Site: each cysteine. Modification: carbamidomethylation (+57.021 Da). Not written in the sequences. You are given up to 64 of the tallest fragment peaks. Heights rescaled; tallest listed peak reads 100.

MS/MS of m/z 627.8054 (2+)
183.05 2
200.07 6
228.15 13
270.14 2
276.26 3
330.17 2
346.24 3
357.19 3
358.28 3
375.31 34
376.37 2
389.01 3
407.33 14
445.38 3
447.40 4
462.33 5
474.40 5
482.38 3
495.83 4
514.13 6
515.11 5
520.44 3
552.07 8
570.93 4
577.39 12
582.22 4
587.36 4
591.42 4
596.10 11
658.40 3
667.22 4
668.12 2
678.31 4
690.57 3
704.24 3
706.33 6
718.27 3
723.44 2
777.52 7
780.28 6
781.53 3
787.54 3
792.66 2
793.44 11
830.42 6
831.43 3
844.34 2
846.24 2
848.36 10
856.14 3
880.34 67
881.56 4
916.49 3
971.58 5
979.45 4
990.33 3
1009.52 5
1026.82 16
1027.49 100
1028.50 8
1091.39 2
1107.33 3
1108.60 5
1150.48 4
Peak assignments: y2 (276.26) | y3 (407.33) | y4 (520.44) | y5 (577.39) | y6 (706.33) | y7 (793.44) | y8 (880.34) | y9 (1027.49) | y10^2 (570.93) | b2 (228.15) | b3 (375.31) | b4 (462.33) | b6 (678.31) | b8 (848.36) | b9 (979.45) | b10 (1108.60) | y9-H2O (1009.52) | b3-H2O (357.19) | b3-NH3 (358.28) | b4-NH3 (445.38) | b7-NH3 (718.27) | b8-H2O (830.42) | b3+i (376.37) | y9+i (1028.50)
Rank 1: NLFSSQ[Deamidated]GIMEK 99%
Mods: deamidation on Q6
Chemical formula: C54H87N13O19S
Precursor mass error: +0.0 ppm
Matched intensity: 67%
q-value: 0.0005
Protein: Small ribosomal subunit protein bS16 (rpsP, P21474)
Neutral mass: 1253.596 Da

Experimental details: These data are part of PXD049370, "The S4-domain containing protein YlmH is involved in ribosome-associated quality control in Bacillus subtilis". Sample species: Bacillus subtilis subsp. subtilis str. 168. The study looks for new ribosome rescue factors in Bacillus subtilis and identifies YlmH as a ribosome-associated quality control factor. Proteomics of anti-FLAG pull-downs (YlmH-FLAG, other tagged proteins and an untagged control) confirmed that YlmH co-purifies with 50S ribosomal subunit proteins. The sample: strain: 168; material: cells; medium: LB; extract: anti-FLAG affinity pull-down, in-gel tryptic digest. The proteins were cleaved with trypsin. Acquisition was done on Q Exactive Plus. MS2 resolution: low (0.5 m/z tolerance).